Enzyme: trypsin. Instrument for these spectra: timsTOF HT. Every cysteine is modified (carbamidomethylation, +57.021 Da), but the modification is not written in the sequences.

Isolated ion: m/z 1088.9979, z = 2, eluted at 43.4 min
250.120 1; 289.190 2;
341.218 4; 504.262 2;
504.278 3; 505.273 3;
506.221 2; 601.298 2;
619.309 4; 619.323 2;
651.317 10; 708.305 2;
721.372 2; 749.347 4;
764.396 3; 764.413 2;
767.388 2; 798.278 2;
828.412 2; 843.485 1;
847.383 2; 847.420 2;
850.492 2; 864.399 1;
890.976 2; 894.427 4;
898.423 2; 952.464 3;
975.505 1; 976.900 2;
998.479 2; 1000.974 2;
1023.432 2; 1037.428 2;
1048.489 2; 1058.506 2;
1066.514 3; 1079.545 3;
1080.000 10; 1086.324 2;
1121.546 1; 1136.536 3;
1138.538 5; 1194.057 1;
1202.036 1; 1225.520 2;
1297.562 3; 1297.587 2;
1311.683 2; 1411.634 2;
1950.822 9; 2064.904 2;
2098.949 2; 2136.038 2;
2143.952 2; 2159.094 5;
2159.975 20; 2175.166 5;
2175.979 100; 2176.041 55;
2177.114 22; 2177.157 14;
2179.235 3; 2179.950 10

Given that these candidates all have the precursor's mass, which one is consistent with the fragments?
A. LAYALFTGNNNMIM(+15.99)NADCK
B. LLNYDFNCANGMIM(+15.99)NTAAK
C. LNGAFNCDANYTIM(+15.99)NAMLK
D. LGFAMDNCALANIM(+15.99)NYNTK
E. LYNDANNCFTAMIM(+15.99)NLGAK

Choice B (LLNYDFNCANGMIM(+15.99)NTAAK).

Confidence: 0.99
Ion assignments:
y3	289.190
y6	651.317
y7	764.396
y9	952.464
y10	1066.514
y12	1297.562
y13	1411.634
y17	1950.822
b3	341.218
b4	504.278
b5	619.309
b10	1225.520
y10-H2O	1048.489
b5-H2O	601.298
b6-NH3	749.347
b8-NH3	1023.432
precursor-H2O++	1080.000